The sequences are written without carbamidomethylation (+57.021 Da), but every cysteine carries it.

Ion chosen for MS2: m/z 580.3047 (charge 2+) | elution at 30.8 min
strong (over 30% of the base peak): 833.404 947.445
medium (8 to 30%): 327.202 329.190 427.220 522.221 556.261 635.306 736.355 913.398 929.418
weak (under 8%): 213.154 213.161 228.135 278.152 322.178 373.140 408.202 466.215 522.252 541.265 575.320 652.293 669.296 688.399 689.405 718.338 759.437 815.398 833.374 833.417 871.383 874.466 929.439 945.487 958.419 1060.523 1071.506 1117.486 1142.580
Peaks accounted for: y2 +MK 278.152, y4 +DE 522.221, y5 +L 635.306, y6 +T 736.355, y7 +P 833.404, y8 +N 947.445, y9 +L 1060.523, b2 +VL 213.161, b3 +N 327.202, y6-H2O 718.338, y7-H2O 815.398, y7-H2O^2 408.202, y8-H2O 929.439, y9-NH3^2 522.252, int LN 228.135, int PTLD 427.220, int PTLDE 556.261
Candidate: VLNPTLDEMK
Match confidence: confident, 99%
Error: -0.5 ppm; Share of listed intensity explained: 67%; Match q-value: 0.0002; From protein: Polyribonucleotide nucleotidyltransferase (pnp, B8GWZ0); Position in protein: 162-171; Species: Caulobacter vibrioides; Neutral mass: 1158.595 Da; Residues whose order the peaks leave open: D7-E8, M9-K10

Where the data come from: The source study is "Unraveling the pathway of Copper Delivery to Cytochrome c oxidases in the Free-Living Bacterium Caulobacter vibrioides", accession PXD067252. The sample material stems from Caulobacter vibrioides NA1000. Sample conditions: strain: NA1000; material: whole cells. Protease: trypsin. The spectra were recorded on timsTOF Pro.